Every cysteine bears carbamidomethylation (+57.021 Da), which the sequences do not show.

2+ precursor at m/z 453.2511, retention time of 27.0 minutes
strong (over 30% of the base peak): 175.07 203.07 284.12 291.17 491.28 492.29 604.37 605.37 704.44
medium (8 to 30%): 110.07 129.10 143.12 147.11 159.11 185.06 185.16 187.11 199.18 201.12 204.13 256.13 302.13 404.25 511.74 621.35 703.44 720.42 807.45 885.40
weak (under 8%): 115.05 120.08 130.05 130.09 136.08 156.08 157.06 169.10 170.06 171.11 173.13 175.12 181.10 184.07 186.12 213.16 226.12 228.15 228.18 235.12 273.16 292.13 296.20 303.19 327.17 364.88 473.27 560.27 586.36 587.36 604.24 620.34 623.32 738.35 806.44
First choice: DSVISLSGK
Reliability: 99%
Theoretical neutral mass: 904.4866 Da | Explained intensity: 48% | Cleavages seen: 7 of 8 | Organism: Equus caballus | Measured neutral mass: 904.488 Da
Explained peaks: y1-18 129.10; y1-17 130.09; y1 147.11; internal IS-28 173.13; a2 175.07; b2-18 185.06; internal VI-28 185.16; y2-18 186.12; y2-17 187.11; internal IS 201.12; b2 203.07; y2 204.13; internal VI 213.16; y3-18 273.16; b3-18 284.12; y3 291.17; b3 302.13; y4 404.25; y5-18 473.27; y5 491.28; y6-18 586.36; y6 604.37; y7 703.44

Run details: Sample: Equus caballus. Recorded for this sample: material: seminal plasma. The digest was prepared with trypsin. Mass spectrometer Q Exactive HF, fragmentation HCD.